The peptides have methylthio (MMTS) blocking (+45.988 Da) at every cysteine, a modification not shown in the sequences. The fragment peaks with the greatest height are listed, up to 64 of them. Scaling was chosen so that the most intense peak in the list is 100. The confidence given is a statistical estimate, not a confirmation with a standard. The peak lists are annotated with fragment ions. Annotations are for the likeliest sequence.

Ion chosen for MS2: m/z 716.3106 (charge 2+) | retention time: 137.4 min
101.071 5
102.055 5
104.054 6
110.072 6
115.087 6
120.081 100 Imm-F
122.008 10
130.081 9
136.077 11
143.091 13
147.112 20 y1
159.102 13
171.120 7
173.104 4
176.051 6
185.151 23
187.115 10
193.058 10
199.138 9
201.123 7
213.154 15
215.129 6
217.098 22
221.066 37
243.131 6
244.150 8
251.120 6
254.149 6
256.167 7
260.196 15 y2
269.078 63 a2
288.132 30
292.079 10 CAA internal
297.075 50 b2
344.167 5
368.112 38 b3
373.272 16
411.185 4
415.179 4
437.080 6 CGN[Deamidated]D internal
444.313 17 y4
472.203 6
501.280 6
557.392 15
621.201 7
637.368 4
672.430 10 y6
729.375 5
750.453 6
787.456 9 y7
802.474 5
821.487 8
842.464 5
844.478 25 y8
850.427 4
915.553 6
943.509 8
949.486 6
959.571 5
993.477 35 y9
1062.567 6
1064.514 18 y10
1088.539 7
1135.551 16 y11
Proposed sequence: FCAACGN[Deamidated]DIALLK
Assignment confidence: 0.99
Molecular formula: C60H98N14O18S4 | Theoretical neutral mass: 1430.6066 Da | Error: +0.0 ppm | From protein: Chymotrypsin like elastase 3B (CELA3B, A0A8V0YWP8) | Position in protein: 164-176 | Organism: Gallus gallus | Order not shown by the fragments: F1-C2, D8-I9, A10-L11

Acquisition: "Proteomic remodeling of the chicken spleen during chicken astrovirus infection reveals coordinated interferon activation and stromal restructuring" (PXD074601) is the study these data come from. The sample is from Gallus gallus. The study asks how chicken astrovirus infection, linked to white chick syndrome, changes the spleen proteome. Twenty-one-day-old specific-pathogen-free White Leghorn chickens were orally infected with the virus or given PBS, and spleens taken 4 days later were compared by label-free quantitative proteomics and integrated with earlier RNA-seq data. Sample details: strain: specific-pathogen-free White Leghorn; material: spleen; time: 4 days post-infection. Enzyme used for proteolysis: trypsin. Source instrument: Q Exactive.